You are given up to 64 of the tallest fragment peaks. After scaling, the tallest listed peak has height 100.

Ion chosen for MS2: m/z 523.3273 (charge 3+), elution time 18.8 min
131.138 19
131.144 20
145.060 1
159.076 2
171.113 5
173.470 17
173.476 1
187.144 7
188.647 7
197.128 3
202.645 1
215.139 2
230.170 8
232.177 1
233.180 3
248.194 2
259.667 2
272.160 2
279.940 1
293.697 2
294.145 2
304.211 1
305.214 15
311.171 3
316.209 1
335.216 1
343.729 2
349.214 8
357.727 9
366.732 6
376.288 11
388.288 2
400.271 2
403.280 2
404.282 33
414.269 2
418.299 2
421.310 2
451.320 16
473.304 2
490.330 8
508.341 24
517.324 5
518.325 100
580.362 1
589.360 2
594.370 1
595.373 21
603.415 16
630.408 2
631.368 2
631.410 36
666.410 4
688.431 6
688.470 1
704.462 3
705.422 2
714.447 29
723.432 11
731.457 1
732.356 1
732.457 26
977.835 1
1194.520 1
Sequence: [iTRAQ8plex]-VNITIGASGK[iTRAQ8plex]
Chance of being right: 99%
Modifications: an iTRAQ 8-plex tag on the N-terminus and an iTRAQ 8-plex tag on K10 | Molecular formula: C55[13C]14H122N18[15N]2O20 | Mass error: +2.9 ppm | Intensity explained: 72% | Bond coverage: 9 of 9 | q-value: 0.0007 | Taxon: Saccharomyces cerevisiae | Measured neutral mass: 1566.960 Da
Marked peaks:
131.138 19 none
131.144 20 none
145.060 1 int(SG)
159.076 2 int(AS)
171.113 5 int(IG)
173.470 17 none
173.476 1 none
187.144 7 int(IT-CO)
188.647 7 none
197.128 3 int(IT-H2O)
202.645 1 none
215.139 2 int(IT)
230.170 8 none
232.177 1 none
233.180 3 none
248.194 2 none
259.667 2 none
272.160 2 int(TIG)
279.940 1 none
293.697 2 none
294.145 2 none
304.211 1 none
305.214 15 cleaved tag
311.171 3 none
316.209 1 none
335.216 1 none
343.729 2 none
349.214 8 none
357.727 9 none
366.732 6 none
376.288 11 a1
388.288 2 none
400.271 2 none
403.280 2 none
404.282 33 b1
414.269 2 none
418.299 2 none
421.310 2 none
451.320 16 y1
473.304 2 none
490.330 8 a2
508.341 24 y2
517.324 5 parent-H2O^3
518.325 100 b2
580.362 1 none
589.360 2 none
594.370 1 none
595.373 21 y3
603.415 16 a3
630.408 2 none
631.368 2 none
631.410 36 b3
666.410 4 y4
688.431 6 none
688.470 1 none
704.462 3 a4
705.422 2 y5-H2O
714.447 29 b4-H2O
723.432 11 y5
731.457 1 none
732.356 1 none
732.457 26 b4
977.835 1 none
1194.520 1 none

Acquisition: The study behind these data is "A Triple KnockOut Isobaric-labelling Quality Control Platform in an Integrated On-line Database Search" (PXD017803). Taxonomy: Saccharomyces cerevisiae. Proteins were subjected to digestion with trypsin. Tandem mass spectra were obtained by HCD.